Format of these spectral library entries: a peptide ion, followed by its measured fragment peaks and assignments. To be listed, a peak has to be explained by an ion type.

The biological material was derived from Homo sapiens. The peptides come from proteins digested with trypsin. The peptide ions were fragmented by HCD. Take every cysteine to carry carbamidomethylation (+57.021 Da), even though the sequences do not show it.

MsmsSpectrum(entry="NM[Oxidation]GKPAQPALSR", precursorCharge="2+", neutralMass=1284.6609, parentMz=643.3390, peaks=[(1024.592,10,"y10"),(967.566,3,"y9"),(839.474,100,"y8"),(742.417,3,"y7"),(671.387,4,"y6"),(634.826,10,"parent-NH3²⁺"),(611.340,30,"parent-CH4SO²⁺"),(586.317,3,"y11²⁺"),(543.326,14,"y5"),(512.802,3,"y10²⁺"),(484.292,3,"y9²⁺"),(447.202,5,"b4"),(430.177,3,"b4-NH3"),(420.241,3,"y8²⁺"),(383.205,3,"b4-CH4SO"),(333.159,3,"int M[Oxidation]GK"),(319.107,7,"b3"),(302.082,2,"b3-NH3"),(297.156,2,"int PAQ"),(262.086,30,"b2"),(255.109,5,"b3-CH4SO"),(245.059,3,"b2-NH3"),(198.088,8,"b2-CH4SO"),(186.124,12,"int GK"),(175.120,5,"y1")])
Reliability: confident, 99%

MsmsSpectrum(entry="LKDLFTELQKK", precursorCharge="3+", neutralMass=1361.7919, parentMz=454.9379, peaks=[(893.499,7,"y7"),(746.440,16,"y6"),(645.389,10,"y5"),(625.357,9,"y10²⁺"),(617.361,6,"b5"),(516.351,15,"y4"),(403.264,7,"y3"),(376.186,3,"int DLF"),(357.212,7,"b3"),(275.208,12,"y2"),(147.113,15,"y1"),(130.086,7,"y1-NH3"),(129.102,100,"y1-H2O"),(120.081,60,"immonium F"),(102.055,16,"immonium E"),(101.071,10,"immonium Q")])
Reliability: confident, 99%